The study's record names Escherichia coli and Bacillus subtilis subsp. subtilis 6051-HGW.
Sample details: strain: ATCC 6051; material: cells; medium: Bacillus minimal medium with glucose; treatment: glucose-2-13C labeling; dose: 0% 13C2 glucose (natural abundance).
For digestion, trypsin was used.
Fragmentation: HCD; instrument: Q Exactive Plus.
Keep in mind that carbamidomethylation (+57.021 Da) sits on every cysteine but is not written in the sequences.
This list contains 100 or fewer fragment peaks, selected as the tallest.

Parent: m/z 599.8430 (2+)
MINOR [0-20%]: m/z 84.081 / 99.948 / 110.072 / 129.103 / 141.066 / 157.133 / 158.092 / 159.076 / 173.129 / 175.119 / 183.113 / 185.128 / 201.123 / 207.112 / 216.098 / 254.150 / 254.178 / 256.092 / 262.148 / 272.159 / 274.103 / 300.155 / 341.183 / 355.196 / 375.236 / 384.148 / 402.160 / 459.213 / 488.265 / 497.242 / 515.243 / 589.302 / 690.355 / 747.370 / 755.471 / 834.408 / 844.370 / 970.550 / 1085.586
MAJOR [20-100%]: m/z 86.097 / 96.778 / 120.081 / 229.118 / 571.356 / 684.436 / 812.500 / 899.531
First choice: LN[Deamidated]ASGALPVLSR
Confidence: high
Calculated mass: 1197.6717 Da
Precursor mass error: -0.2 ppm
Bonds covered: 10 of 11
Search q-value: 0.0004
Taxon: Bacillus subtilis
Observed mass: 1197.671 Da
Peak assignments:
imm(L/I)	86.10
y5	571.36
y9	899.53
b2	229.12
y8	812.50
y6	684.44
y11	1085.59
int AS	159.08
b3	300.16
y10	970.55
y7	755.47
y1	175.12
a3	272.16
int N[Deamidated]AS	274.10
int AL	185.13
a2	201.12
int ASG	216.10
b6	515.24
int AL-CO	157.13
b6-H2O	497.24
y3	375.24
int AS-H2O	141.07
int N[Deamidated]AS-H2O	256.09
y1-NH3	158.09
y2	262.15